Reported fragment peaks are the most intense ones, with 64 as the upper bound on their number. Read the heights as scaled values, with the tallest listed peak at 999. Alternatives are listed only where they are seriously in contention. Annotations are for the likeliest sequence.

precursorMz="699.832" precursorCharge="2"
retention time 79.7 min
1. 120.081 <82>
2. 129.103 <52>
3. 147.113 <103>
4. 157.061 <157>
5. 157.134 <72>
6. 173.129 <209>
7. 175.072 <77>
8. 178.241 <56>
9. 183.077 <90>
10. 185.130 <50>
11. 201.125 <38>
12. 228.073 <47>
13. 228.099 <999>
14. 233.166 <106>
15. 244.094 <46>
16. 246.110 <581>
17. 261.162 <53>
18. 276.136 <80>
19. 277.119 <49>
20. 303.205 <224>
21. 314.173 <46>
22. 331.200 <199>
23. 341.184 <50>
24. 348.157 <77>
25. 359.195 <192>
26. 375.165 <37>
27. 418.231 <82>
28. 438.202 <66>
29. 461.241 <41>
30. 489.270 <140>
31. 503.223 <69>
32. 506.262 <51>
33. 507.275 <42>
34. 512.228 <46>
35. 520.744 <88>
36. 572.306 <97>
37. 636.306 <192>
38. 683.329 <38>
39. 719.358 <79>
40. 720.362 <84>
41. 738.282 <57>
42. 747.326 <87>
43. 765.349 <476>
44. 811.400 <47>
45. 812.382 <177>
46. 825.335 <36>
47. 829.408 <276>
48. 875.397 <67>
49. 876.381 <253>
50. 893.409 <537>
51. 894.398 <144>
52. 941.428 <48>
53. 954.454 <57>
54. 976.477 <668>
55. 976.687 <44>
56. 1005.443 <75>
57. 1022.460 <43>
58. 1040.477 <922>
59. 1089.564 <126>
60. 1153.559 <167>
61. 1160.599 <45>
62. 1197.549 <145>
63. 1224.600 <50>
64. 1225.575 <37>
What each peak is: [(147.113, "y1 +K"), (303.205, "y3 +GV"), (418.231, "y4 +D"), (489.270, "y5 +A"), (636.306, "y6 +M[+15.9949]"), (765.349, "y7 +E"), (893.409, "y8 +Q"), (1040.477, "y9 +F"), (520.744, "y9²⁺"), (1153.559, "y10 +L"), (1224.600, "y11 +A"), (175.072, "b2 +SS"), (246.110, "b3 +A"), (359.195, "b4 +L"), (506.262, "b5 +F"), (129.103, "y1-H2O"), (572.306, "y6-CH4SO"), (829.408, "y8-CH4SO"), (875.397, "y8-H2O"), (876.381, "y8-NH3"), (438.202, "y8-H2O²⁺"), (976.477, "y9-CH4SO"), (1022.460, "y9-H2O"), (512.228, "y9-NH3²⁺"), (1089.564, "y10-CH4SO"), (1160.599, "y11-CH4SO"), (157.061, "b2-H2O"), (228.099, "b3-H2O"), (341.184, "b4-H2O"), (331.200, "a4"), (157.134, "int. AL-CO"), (185.130, "int. AL"), (233.166, "int. LF-CO"), (244.094, "int. ADG"), (261.162, "int. LF"), (276.136, "int. FQ"), (120.081, "immonium F")]
Likeliest peptide: SSALFQEM[+15.9949]ADGVK (99%)
PTMs: oxidation on M8 | Formula: C59H95N15O22S | Monoisotopic mass: 1397.6497 Da | Matched intensity: 79% | Bond coverage: 10 of 12 | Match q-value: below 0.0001 | Observed mass: 1397.649 Da | Residues whose order the peaks leave open: G11-V12

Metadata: Material from Caenorhabditis elegans was analysed. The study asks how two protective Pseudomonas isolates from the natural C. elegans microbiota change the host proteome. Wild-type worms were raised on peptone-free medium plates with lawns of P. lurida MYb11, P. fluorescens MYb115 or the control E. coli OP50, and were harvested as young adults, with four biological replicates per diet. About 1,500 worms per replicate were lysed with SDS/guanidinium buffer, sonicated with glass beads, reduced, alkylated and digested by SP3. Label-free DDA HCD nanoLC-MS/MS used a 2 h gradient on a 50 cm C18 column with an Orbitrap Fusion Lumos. Conditions of this sample: material: whole body; genotype: wild type; treatment: Pseudomonas lurida MYb11; time: 12 h post L4 (young adult); medium: peptone-free medium plates. Proteins were cut into peptides with trypsin. MS/MS on Orbitrap Fusion Lumos, fragmentation by HCD.